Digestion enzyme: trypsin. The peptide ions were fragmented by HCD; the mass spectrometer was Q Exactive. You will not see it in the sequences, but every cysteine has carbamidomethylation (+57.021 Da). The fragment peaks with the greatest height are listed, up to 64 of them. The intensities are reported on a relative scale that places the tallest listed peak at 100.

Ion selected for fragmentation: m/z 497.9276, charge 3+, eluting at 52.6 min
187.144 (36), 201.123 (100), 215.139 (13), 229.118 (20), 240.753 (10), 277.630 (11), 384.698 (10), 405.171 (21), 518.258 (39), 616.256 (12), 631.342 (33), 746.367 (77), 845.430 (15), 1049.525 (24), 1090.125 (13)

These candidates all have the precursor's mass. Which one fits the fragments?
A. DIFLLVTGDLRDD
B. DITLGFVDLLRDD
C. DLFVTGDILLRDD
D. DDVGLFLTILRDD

(B)

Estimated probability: 0.99
Annotated peaks:
187.144 → internal-IT-CO
201.123 → a2
215.139 → internal-IT
229.118 → b2
405.171 → y3
518.258 → y4
631.342 → y5
746.367 → y6
845.430 → y7
1049.525 → y9